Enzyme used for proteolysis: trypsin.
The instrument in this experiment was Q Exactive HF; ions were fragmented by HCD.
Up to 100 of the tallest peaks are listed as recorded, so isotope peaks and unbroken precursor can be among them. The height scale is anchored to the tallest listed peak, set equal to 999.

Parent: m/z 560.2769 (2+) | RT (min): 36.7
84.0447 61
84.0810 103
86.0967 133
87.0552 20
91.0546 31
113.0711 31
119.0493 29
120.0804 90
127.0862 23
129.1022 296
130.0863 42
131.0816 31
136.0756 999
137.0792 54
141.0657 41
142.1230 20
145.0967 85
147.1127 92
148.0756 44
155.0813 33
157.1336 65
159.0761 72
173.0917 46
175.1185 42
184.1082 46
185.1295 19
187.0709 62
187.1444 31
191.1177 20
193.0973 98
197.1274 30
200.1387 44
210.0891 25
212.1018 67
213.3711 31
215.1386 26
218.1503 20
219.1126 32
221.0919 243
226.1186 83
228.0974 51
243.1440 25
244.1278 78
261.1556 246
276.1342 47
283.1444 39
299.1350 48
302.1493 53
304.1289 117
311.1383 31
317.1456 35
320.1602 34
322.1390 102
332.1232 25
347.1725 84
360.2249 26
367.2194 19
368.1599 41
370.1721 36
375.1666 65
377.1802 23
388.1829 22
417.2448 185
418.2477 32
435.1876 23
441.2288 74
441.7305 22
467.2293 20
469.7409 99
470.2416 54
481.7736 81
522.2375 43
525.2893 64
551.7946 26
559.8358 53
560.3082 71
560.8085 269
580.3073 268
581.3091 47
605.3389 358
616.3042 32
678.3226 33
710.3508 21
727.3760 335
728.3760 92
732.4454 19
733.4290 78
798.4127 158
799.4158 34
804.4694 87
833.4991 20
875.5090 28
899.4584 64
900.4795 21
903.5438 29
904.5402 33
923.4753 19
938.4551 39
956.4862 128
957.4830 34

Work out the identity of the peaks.
147.1127 y1 +K, 261.1556 y2 +N, 360.2249 y3 +V, 417.2448 y4 +G, 580.3073 y5 +Y, 727.3760 y6 +F, 798.4127 y7 +A, 899.4584 y8 +T, 956.4862 y9 +G, 221.0919 b2 +YG, 322.1390 b3 +T, 129.1022 y1-H2O, 130.0863 y1-NH3, 243.1440 y2-H2O, 244.1278 y2-NH3, 710.3508 y6-NH3, 441.2288 y8-H2O++, 469.7409 y9-H2O++, 304.1289 b3-H2O, 375.1666 b4-H2O, 522.2375 b5-H2O, 193.0973 a2, 131.0816 internal GT-CO, 141.0657 internal GT-H2O, 145.0967 internal TA-CO, 155.0813 internal TA-H2O, 159.0761 internal GT, 173.0917 internal TA, 191.1177 internal AF-CO, 219.1126 internal AF, 283.1444 internal FY-CO, 302.1493 internal TAF-H2O, 311.1383 internal FY, 320.1602 internal TAF, 368.1599 internal FYG, 377.1802 internal GTAF, 467.2293 internal FYGV, 84.0810 imm K-NH3, 87.0552 imm N, 120.0804 imm F, 136.0756 imm Y, 137.0792 imm Y isotope, 418.2477 y4 isotope, 441.7305 y8-H2O++ isotope, 470.2416 y9-H2O++ isotope, 581.3091 y5 isotope, 728.3760 y6 isotope, 799.4158 y7 isotope, 957.4830 y9 isotope

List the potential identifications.
YGTAFYGVNK, 99%